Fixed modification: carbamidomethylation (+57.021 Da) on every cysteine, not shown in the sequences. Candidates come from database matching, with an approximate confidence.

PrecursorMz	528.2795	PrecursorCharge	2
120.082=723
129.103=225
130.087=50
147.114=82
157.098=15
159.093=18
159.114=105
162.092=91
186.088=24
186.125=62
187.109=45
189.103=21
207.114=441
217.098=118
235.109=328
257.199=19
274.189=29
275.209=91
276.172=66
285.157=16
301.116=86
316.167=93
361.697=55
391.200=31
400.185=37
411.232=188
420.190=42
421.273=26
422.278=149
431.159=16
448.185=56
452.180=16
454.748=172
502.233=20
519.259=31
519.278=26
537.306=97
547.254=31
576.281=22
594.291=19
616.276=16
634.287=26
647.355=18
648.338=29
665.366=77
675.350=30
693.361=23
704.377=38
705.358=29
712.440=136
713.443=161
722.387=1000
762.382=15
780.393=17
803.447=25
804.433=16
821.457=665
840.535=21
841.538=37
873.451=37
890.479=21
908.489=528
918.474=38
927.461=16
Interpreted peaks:
  120.082 imm F
  129.103 y1-H2O
  130.087 y1-NH3
  147.114 y1
  157.098 internal VG
  159.114 internal SV-CO
  186.088 internal GQ
  187.109 internal SV
  207.114 a2
  217.098 b2-H2O
  235.109 b2
  257.199 y2-H2O
  275.209 y2
  276.172 internal FK
  285.157 internal VGQ
  301.116 internal GQD
  316.167 b3-H2O
  361.697 y6++
  391.200 b4
  400.185 internal VGQD
  411.232 y7++
  422.278 y3
  448.185 internal GQDF
  454.748 y8++
  502.233 b5-NH3
  519.259 b5
  519.278 parent-H2O++
  537.306 y4
  616.276 b6-H2O
  634.287 b6
  647.355 y5-H2O
  648.338 y5-NH3
  665.366 y5
  704.377 y6-H2O
  705.358 y6-NH3
  722.387 y6
  803.447 y7-H2O
  804.433 y7-NH3
  821.457 y7
  890.479 y8-H2O
  908.489 y8
Candidate peptides:
#1 FSVGQDFKK (99%)
Mods: none | Calculated monoisotopic mass: 1054.5447 Da | Mass error: -0.3 ppm | Share of listed intensity explained: 86% | Bond coverage: 8 of 8 | Taxon: Kuenenia stuttgartiensis | Observed mass: 1054.544 Da

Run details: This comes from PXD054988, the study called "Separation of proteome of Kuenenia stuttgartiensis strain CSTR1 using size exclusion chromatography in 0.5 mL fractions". Taxonomy: Candidatus Kuenenia stuttgartensis. French press lysis, SEC (Superdex 200, 100 mM ammonium bicarbonate), GAPDH internal standard, DTT/IAA, trypsin digestion, C18 desalting, nano-LC-MS/MS on Orbitrap Fusion, 60 min gradient. Sample conditions: run type: fraction series; strain: CSTR1; material: cell extract; extract: size exclusion fraction F4 (0.5 mL); fraction: F4. Digestion was done with trypsin. MS2 spectra: HCD, acquired on Orbitrap Fusion.